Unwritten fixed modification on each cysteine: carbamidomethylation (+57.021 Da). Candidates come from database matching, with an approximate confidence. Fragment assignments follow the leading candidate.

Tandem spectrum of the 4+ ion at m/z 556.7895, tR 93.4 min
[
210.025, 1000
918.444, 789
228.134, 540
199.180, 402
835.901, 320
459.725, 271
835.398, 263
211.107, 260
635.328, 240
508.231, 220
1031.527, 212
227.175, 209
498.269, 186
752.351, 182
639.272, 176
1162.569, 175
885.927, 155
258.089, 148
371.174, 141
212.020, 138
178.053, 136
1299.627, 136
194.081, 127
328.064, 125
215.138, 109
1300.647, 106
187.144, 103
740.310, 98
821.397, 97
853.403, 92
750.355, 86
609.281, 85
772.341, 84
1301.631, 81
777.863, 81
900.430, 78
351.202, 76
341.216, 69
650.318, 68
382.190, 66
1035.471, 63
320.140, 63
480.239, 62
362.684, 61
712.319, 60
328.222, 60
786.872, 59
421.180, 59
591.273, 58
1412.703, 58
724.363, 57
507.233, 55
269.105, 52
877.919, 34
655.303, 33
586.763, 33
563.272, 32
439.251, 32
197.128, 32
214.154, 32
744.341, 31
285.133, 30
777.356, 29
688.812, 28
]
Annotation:
187.144 LT-CO internal
197.128 LT-H2O internal
199.180 LL-CO internal
211.107 b2-NH3
215.138 LT internal
227.175 LL internal
228.134 b2
258.089 PC internal
269.105 HM internal
285.133 HF internal
328.222 LLT internal
341.216 b3
351.202 y3
371.174 PCL internal
382.190 LHM internal
421.180 PADH internal
459.725 y8++
498.269 y4
508.231 PCLH internal
635.328 y5
639.272 PCLHM internal
650.318 y11++
750.355 y6
752.351 PCLHML internal
777.863 y13-H2O++
786.872 y13++
821.397 y7
835.398 y14++
835.901 y14++ 13C
885.927 y15++
900.430 y8-H2O
918.444 y8
1031.527 y9
1162.569 y10
1299.627 y11
1412.703 y12
Candidate sequences:
1. VQLLTPCLHMLPADHFGFK (99%)
Mods: only the fixed ones | Monoisotopic mass: 2223.1333 Da | Intensity explained: 69% | Cleavages seen: 15 of 18 | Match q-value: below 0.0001 | Measured neutral mass: 2223.129 Da

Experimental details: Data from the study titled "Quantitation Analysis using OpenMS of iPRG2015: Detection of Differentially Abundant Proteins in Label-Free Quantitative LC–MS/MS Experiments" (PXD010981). organism=Saccharomyces cerevisiae. Recorded for this sample: strain: S288c (ATCC 204508); material: tryptic digest of whole cells with spiked-in protein digests; spike-in mixture: sample 1. Peptides were generated by digestion with trypsin. Instrument = Q Exactive; fragmentation = HCD.